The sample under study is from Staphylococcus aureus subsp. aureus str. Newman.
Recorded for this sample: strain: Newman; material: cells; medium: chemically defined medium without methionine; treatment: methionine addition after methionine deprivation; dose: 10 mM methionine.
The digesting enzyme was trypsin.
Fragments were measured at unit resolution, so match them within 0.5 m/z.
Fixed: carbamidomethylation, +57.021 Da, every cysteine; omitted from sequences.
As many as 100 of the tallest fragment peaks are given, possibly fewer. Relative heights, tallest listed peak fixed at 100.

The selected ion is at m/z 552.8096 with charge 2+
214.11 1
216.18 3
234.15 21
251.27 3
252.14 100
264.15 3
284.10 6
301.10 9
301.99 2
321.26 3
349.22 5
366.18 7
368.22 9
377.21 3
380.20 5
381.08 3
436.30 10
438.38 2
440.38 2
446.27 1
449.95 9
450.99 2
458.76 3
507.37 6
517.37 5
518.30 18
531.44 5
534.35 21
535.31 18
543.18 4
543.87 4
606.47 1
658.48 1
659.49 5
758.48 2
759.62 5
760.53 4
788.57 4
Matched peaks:
ion	m/z
y2 +K(+8)R(+10)	321.26
y4 +PL	531.44
y6 +GA	659.49
y7 +E	788.57
y8-H2O^2	449.95
parent-H2O^2	543.87
Possible peptides:
- TSQEGAPLK(+8)R(+10) - fairly confident
Calculated mass: 1103.6054 Da; Precursor mass error: -0.7 ppm; Matched intensity: 10%; From protein: 1-acyl-sn-glycerol-3-phosphate acyltransferase (plsC, A0A0H3K8S4); Location: 116-125; Protein's organism: Staphylococcus aureus; Residues whose order the peaks leave open: T1-Q3, G5-A6, P7-L8, K9-R10